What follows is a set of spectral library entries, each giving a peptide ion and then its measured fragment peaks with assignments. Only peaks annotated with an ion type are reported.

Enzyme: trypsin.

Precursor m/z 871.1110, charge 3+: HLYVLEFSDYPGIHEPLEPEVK
223.155;787 (a2)
227.102;210 (int. EP)
235.143;92 (int. YV-CO)
243.133;83 (int. LE)
246.181;332 (y2)
251.150;999 (b2)
263.139;106 (int. YV)
267.109;105 (int. HE)
326.171;133 (int. PEV)
340.187;70 (int. EPL)
376.224;100 (int. LYV)
396.203;381 (b3-H2O)
414.214;298 (b3)
472.276;659 (y4)
485.287;76 (a4)
505.266;65 (int. YVLE)
513.281;253 (b4)
534.266;130 (int. PGIHE)
626.366;157 (b5)
672.861;168 (y12^2)
754.394;133 (y13^2)
755.409;268 (b6)
811.456;637 (y7)
902.478;97 (b7)
940.499;171 (y8)
1077.559;228 (y9)
1099.550;82 (y19^2)
1104.539;243 (b9)
1239.596;67 (a10)
1247.668;86 (y11)
1267.599;138 (b10)
1344.717;362 (y12)
1421.672;79 (b12)
1507.773;85 (y13)
Certainty: 0.99

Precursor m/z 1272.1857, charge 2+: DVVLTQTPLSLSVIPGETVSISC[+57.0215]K
187.107;38 (a2)
215.102;148 (b2)
215.138;35 (int. LT)
230.113;72 (int. TQ)
307.143;33 (y2)
314.170;300 (b3)
331.161;83 (int. TQT)
394.174;163 (y3)
397.206;32 (int. IPGE)
427.254;124 (b4)
444.247;52 (int. LTQT)
484.239;36 (int. PGETV)
507.261;49 (y4)
510.292;71 (b5-H2O)
528.301;96 (b5)
594.290;166 (y5)
638.349;41 (b6-H2O)
656.366;41 (b6)
693.359;54 (y6)
739.395;84 (b7-H2O)
757.406;182 (b7)
794.405;84 (y7)
1059.511;47 (y10-H2O)
1077.521;999 (y10)
1190.604;201 (y11)
1289.676;52 (y12)
1376.708;138 (y13)
1489.790;47 (y14)
1576.807;59 (y15)
1786.961;203 (y17)
Certainty: 0.99

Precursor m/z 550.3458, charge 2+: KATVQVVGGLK
84.045;69 (imm(Q-NH3))
84.081;997 (imm(K-NH3))
86.097;319 (imm(L/I))
101.108;82 (a1)
129.102;999 (y1-H2O)
130.086;175 (y1-NH3)
147.113;241 (y1)
183.113;107 (b2-NH3)
200.139;123 (b2)
228.134;47 (int. GGL)
317.218;53 (y3)
374.239;143 (y4)
473.307;129 (y5)
541.837;85 (precursor-NH3^2)
572.374;90 (y6)
683.409;71 (y7-NH3)
700.435;120 (y7)
799.502;92 (y8)
900.550;237 (y9)
971.586;214 (y10)
Certainty: 0.99

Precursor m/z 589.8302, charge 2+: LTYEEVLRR
84.045;150 (imm(E-H2O))
86.097;999 (imm(L/I))
112.087;101 (imm(R-NH3))
136.075;778 (imm(Y))
175.118;794 (y1)
187.143;261 (a2)
215.138;208 (b2)
237.122;90 (int. TY-CO)
265.118;123 (int. TY)
293.112;94 (int. YE)
336.709;99 (y5^2)
482.763;170 (y7^2)
533.287;228 (y8^2)
580.822;132 (precursor-H2O^2)
655.386;157 (y5-NH3)
784.432;181 (y6-NH3)
947.492;230 (y7-NH3)
964.516;100 (y7)
1004.543;120 (b8)
1048.546;98 (y8-NH3)
Certainty: 0.95

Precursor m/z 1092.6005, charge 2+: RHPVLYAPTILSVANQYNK
243.108;145 (int. NQ)
261.155;474 (y2)
294.166;331 (b2)
424.218;495 (y3)
490.288;211 (b4)
535.250;167 (y4-NH3)
552.276;186 (y4)
603.372;284 (b5)
631.374;174 (b11^2)
665.884;454 (b12-H2O^2)
674.890;219 (b12^2)
715.417;184 (b13-H2O^2)
737.357;600 (y6)
766.434;505 (b6)
809.475;295 (a7)
837.471;999 (b7)
880.991;311 (b16^2)
923.459;288 (y8)
962.523;158 (b17^2)
1035.570;155 (b9)
1036.543;250 (y9)
1084.088;575 (precursor-NH3^2)
1120.664;210 (a10)
1148.656;387 (b10)
1233.749;213 (a11)
1261.740;556 (b11)
1347.728;353 (y12)
1418.772;186 (y13)
1419.841;498 (a13)
1447.842;496 (b13)
1490.886;262 (a14)
1518.878;532 (b14)
1632.921;368 (b15)
1732.994;176 (a16)
1760.979;286 (b16)
1891.032;202 (y17)
1924.048;151 (b17)
Certainty: 0.99